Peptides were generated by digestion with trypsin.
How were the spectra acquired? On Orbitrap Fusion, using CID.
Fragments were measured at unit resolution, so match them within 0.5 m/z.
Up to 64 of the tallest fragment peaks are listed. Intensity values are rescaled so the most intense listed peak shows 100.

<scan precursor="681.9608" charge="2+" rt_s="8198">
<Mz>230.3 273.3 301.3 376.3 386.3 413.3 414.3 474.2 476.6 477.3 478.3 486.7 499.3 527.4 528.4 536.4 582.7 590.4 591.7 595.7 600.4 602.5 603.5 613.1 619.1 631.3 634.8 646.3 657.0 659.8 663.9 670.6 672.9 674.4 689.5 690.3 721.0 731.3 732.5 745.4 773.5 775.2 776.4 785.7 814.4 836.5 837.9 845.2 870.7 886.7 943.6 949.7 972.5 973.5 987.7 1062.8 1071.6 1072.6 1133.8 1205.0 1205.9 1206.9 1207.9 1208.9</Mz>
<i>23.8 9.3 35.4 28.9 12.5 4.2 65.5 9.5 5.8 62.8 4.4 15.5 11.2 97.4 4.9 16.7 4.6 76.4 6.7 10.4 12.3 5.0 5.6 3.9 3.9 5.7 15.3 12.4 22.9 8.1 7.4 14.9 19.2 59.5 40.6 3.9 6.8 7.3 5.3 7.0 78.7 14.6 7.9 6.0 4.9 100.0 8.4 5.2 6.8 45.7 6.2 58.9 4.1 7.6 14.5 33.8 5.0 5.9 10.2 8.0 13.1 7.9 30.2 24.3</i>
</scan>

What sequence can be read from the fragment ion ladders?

The precursor is at m/z 681.9608, its charge is 2+, and its neutral mass is 1361.907 Da.

Start at 19.018 (water plus a proton) and follow the y series from the C-terminus:
y1 376.3: +357.3 = K(+229.16)
y2 477.3: +101.0 = T
y3 590.4: +113.1 = L/I
y4 689.5: +99.1 = V
y5 836.5: +147.0 = F
y6 949.7: +113.2 = L/I
y7 1062.8: +113.1 = L/I
Step from the last y ion to MH+: 300.1 = A with the terminal +229.16

b series, read from the N-terminus, starting from a proton (1.007):
b1 301.3: +300.3 = A with the terminal +229.16
b2 414.3: +113.0 = L/I
b3 527.4: +113.1 = L/I
b4 674.4: +147.0 = F
b5 773.5: +99.1 = V
b6 886.7: +113.2 = L/I
b7 987.7: +101.0 = T
Spacing between the final b ion and MH+ minus water: 357.2 = K(+229.16)

The peptide in the match is [+229.1629]-ALLFVITK[+229.1629], at 1361.905 Da by calculation. The mass differences alone cannot distinguish L from I.

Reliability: 0.99
Peak assignments: a1 at 273.3 | b1 at 301.3 | y1 at 376.3 | a2 at 386.3 | b2 at 414.3 | y2 at 477.3 | y2 iso1 at 478.3 | a3 at 499.3 | b3 at 527.4 | b3 iso1 at 528.4 | y3 at 590.4 | precursor-H2O++ at 672.9 | b4 at 674.4 | y4 at 689.5 | y4 iso1 at 690.3 | b5 at 773.5 | y5 at 836.5 | b6 at 886.7 | y6 at 949.7 | b7 at 987.7 | y7 at 1062.8